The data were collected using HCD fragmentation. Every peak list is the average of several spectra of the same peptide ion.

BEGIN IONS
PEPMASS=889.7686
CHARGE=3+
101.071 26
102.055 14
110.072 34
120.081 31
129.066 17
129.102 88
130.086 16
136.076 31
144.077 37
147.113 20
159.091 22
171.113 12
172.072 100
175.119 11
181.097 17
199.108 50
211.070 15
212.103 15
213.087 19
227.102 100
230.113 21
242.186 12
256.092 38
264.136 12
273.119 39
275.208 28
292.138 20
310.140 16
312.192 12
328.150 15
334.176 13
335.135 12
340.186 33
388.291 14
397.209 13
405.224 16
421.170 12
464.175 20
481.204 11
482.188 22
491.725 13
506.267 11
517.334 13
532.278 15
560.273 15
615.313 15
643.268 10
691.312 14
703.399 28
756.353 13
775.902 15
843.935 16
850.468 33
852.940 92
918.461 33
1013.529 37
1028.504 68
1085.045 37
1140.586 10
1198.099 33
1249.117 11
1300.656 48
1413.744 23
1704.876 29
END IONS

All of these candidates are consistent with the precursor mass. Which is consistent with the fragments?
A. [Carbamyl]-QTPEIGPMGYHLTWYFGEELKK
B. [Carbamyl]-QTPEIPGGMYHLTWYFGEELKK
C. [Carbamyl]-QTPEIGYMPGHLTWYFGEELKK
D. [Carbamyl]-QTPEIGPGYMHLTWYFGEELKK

Pick C, [Carbamyl]-QTPEIGYMPGHLTWYFGEELKK.

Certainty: 0.99
Peak labels: 101.071 [immonium Q], 102.055 [immonium E], 110.072 [immonium H], 120.081 [immonium F], 129.102 [y1-H2O], 130.086 [y1-NH3], 136.076 [immonium Y], 144.077 [a1], 147.113 [y1], 159.091 [immonium W], 171.113 [internal IG], 172.072 [b1], 181.097 [internal TP-H2O], 199.108 [internal TP], 227.102 [internal PE], 242.186 [internal LK], 256.092 [b2-NH3], 273.119 [b2], 275.208 [y2], 292.138 [internal PGH], 310.140 [internal TPE-H2O], 328.150 [internal TPE], 334.176 [internal IGY], 340.186 [internal PEI], 388.291 [y3], 397.209 [internal PEIG], 405.224 [internal PGHL], 481.204 [b4-H2O], 482.188 [b4-NH3], 506.267 [internal PGHLT], 517.334 [y4], 560.273 [internal PEIGY], 691.312 [internal PEIGYM], 703.399 [y6], 775.902 [y12(2+)], 843.935 [y14-H2O(2+)], 850.468 [y7], 852.940 [y14(2+)], 918.461 [y15(2+)], 1013.529 [y8], 1028.504 [y17(2+)], 1085.045 [y18(2+)], 1198.099 [y20(2+)], 1300.656 [y10], 1413.744 [y11], 1704.876 [y14]